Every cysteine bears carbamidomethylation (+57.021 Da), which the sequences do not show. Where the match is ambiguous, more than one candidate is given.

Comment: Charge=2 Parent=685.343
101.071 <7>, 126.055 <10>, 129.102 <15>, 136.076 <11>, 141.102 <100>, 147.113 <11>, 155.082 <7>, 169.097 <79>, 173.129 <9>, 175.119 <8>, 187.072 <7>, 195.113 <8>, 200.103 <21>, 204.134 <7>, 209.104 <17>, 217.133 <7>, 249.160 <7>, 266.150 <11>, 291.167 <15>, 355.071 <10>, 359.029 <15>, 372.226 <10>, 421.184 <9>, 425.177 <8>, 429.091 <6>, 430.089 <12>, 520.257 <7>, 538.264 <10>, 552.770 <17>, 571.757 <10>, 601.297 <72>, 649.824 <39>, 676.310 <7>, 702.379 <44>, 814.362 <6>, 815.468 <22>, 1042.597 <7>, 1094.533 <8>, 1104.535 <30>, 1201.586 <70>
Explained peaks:
* 129.102 = y1-H2O
* 141.102 = a2
* 147.113 = y1
* 169.097 = b2
* 195.113 = internal PP
* 204.134 = y2
* 266.150 = b3
* 291.167 = y3
* 372.226 = y4-H2O
* 552.770 = y10^2
* 601.297 = y11^2
* 649.824 = y12^2
* 1104.535 = y10
* 1201.586 = y11
Rank 1: APPPESWNTVSGK (very strong)
Modified residues: none
Molecular formula: C61H92N16O20
Cleavages seen: 6 of 12
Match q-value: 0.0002
Observed mass: 1368.671 Da

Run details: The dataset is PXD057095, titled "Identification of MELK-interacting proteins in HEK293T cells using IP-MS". Sample origin: Homo sapiens. The sample: strain: HEK293T; material: cell lysate; extract: anti-FLAG immunoprecipitate, 3×FLAG peptide eluate; time: 48 h after transfection. Enzyme used for proteolysis: trypsin. Setup: Q Exactive HF, HCD.